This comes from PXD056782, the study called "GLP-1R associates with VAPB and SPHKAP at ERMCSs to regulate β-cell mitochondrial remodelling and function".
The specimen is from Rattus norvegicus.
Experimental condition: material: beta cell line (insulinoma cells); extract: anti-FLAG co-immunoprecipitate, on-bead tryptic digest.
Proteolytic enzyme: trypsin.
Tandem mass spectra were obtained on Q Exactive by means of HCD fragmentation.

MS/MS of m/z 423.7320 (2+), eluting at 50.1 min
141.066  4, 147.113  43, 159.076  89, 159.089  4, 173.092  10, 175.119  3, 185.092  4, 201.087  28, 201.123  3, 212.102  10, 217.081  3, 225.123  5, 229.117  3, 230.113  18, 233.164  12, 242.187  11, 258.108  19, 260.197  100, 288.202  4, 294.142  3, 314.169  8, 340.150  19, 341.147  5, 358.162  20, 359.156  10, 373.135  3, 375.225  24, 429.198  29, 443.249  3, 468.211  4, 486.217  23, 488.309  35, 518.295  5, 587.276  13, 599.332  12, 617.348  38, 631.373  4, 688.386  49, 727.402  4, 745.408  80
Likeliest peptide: TGAELDIK
Conf.: 0.99
Backbone bonds with an ion: 7 of 7
Source protein: Microtubule-associated protein 1B (Map1b, P15205)
Peak assignments: 141.066 -> b2-H2O+; 147.113 -> y1+; 159.076 -> b2+; 173.092 -> int AE-CO; 201.087 -> int AE; 201.123 -> int LD-CO; 212.102 -> b3-H2O+; 229.117 -> int LD; 230.113 -> b3+; 242.187 -> y2-H2O+; 258.108 -> int GAE; 260.197 -> y2+; 314.169 -> int AEL; 340.150 -> int ELD-H2O; 341.147 -> b4-H2O+; 358.162 -> int ELD; 359.156 -> b4+; 375.225 -> y3+; 429.198 -> int AELD; 488.309 -> y4+; 617.348 -> y5+; 688.386 -> y6+; 727.402 -> y7-H2O+; 745.408 -> y7+